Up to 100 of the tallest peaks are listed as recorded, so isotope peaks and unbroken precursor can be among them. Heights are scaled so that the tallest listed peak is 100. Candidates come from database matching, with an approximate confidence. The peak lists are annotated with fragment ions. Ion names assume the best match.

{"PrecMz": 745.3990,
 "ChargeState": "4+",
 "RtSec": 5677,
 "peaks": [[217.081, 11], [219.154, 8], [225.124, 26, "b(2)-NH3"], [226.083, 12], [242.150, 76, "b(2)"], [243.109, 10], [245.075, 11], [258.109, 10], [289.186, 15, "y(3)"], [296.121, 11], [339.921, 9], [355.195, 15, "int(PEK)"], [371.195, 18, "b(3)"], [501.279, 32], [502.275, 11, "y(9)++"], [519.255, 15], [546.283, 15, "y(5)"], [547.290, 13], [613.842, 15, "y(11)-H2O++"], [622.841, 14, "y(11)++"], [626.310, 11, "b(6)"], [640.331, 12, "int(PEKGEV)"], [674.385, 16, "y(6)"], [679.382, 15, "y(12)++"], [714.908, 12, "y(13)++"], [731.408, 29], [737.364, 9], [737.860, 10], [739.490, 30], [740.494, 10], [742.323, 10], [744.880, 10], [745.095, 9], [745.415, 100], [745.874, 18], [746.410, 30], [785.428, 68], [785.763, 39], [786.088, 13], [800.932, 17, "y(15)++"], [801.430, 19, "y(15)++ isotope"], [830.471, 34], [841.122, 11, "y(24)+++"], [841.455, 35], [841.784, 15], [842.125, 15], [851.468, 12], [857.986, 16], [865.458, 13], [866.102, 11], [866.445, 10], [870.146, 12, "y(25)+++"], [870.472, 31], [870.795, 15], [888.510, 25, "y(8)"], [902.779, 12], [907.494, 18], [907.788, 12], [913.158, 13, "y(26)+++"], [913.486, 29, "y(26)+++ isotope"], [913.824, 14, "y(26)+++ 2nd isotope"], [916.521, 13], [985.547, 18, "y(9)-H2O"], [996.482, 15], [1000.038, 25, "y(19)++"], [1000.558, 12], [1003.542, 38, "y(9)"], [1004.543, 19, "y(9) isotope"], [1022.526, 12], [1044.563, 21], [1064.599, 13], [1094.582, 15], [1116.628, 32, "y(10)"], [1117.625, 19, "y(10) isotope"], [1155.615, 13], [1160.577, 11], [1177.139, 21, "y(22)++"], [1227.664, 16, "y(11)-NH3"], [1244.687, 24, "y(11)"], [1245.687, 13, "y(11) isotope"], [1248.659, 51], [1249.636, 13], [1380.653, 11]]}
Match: LQESPAPEKGEVLGDALQLDTLKQEAAK (99%)
PTMs: none; Chemical formula: C129H216N34O46; Calculated mass: 2977.5608 Da; Precursor error: +2.0 ppm; Intensity explained: 39%; Protein match: Nuclear mitotic apparatus protein 1 (Numa1, E9Q7G0); Protein positions: 395-422; Neutral mass: 2977.567 Da; Order taken from the database: L1-Q2, P5-A6, P7-K9, G10-L13, G14-D15, T21-L22, Q24-E25, A26-K28
Likely co-fragmented peptide: NQGFDVVLVDTAGR, charge 2, m/z 745.88; its peaks: 243.109 is b(2), 519.255 is y(5), 731.408 is y(7), 830.471 is y(8), 1044.563 is y(10), 1248.659 is y(12)

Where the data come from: The sample was sourced from Mus musculus. Digestion of the proteins employed trypsin. The measurements used Orbitrap Exploris 480 as the mass spectrometer and HCD for fragmentation.